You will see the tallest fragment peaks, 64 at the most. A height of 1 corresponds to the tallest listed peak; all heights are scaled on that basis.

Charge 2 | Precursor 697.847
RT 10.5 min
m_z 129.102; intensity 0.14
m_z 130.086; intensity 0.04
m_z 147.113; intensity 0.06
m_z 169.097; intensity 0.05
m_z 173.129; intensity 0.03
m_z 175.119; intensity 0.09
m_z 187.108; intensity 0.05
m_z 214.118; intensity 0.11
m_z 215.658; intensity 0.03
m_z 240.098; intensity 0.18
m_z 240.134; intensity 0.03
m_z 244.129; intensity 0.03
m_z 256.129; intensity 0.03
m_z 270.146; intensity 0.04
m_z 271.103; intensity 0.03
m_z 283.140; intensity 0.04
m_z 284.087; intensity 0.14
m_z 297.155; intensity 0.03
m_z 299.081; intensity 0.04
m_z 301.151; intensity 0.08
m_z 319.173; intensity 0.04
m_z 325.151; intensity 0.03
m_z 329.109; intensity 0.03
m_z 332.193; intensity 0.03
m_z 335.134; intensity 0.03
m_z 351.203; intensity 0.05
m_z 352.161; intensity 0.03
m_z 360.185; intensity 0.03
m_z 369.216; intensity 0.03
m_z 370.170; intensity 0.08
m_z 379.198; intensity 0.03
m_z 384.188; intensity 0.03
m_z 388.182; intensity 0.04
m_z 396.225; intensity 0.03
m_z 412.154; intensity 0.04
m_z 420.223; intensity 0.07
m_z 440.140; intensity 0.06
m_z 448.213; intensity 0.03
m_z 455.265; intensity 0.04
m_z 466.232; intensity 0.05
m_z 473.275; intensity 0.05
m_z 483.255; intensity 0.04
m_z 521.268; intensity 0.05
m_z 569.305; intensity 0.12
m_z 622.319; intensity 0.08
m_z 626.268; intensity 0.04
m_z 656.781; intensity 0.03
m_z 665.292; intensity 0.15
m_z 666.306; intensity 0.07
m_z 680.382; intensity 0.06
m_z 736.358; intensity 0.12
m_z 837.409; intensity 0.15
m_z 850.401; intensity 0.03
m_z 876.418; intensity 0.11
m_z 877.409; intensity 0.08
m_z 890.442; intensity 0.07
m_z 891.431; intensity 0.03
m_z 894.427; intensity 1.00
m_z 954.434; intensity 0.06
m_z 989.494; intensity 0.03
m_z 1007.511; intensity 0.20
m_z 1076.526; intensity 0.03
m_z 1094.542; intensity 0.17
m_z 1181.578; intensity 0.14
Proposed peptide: GGVSSIGTNTTTGSR
Certainty: 99%
Other contenders: none found
Intensity explained: 58%
Bond coverage: 11 of 14
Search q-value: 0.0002
Source protein: AT-rich interactive domain-containing protein 3A (Arid3a, Q62431)
Precursor neutral mass: 1393.679 Da
Peak assignments:
169.097  int(VS-H2O)
175.119  y1
187.108  int(VS)
214.118  b3
244.129  int(GVS)
283.140  b4-H2O
301.151  b4
319.173  y3
360.185  a5
370.170  b5-H2O
388.182  b5
420.223  y4
483.255  b6-H2O
521.268  y5
622.319  y6
736.358  y7
837.409  y8
876.418  y9-H2O
877.409  y9-NH3
894.427  y9
989.494  y10-H2O
1007.511  y10
1076.526  b12
1094.542  y11
1181.578  y12

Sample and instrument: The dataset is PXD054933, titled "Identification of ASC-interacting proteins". The sample material stems from Mus musculus. The peptides result from digestion with trypsin. Instrument: Q Exactive HF, HCD.